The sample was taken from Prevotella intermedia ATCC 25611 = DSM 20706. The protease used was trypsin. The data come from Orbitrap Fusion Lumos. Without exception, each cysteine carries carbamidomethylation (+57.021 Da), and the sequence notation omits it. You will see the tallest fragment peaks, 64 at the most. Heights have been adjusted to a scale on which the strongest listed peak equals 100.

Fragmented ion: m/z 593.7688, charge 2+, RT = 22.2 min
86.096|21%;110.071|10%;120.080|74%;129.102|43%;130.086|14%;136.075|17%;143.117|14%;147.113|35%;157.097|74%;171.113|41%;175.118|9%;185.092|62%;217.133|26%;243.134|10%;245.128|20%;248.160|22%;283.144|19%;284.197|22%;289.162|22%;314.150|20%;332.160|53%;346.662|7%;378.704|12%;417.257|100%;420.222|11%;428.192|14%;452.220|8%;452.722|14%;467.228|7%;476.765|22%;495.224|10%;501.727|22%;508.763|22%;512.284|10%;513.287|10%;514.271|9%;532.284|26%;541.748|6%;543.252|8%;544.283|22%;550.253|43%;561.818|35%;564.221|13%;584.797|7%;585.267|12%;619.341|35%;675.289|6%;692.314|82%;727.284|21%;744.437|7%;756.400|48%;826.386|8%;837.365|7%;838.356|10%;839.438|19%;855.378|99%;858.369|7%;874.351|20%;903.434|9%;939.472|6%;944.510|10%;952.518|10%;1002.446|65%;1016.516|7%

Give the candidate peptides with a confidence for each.
SPFYCDNRK, secure

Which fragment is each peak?
147.113 (y1 +K), 417.257 (y3 +NR), 532.284 (y4 +D), 692.314 (y5 +C), 346.662 (y5²⁺), 855.378 (y6 +Y), 428.192 (y6²⁺), 1002.446 (y7 +F), 501.727 (y7²⁺), 550.253 (y8²⁺ +P), 185.092 (b2 +SP), 332.160 (b3 +F), 495.224 (b4 +Y), 129.102 (y1-H2O), 130.086 (y1-NH3), 514.271 (y4-H2O), 675.289 (y5-NH3), 837.365 (y6-H2O), 838.356 (y6-NH3), 314.150 (b3-H2O), 157.097 (a2), 467.228 (a4), 217.133 (internal PF-CO), 245.128 (internal PF), 120.080 (F immonium), 136.075 (Y immonium)
Likely also present: VALM(ox)HSGNLTK, 2+, precursor 593.82. Ions: 171.113 (b2), 248.160 (y2), 284.197 (b3), 619.341 (y6), 756.400 (y7), 826.386 (b8), 903.434 (y8), 939.472 (b9), 1016.516 (y9)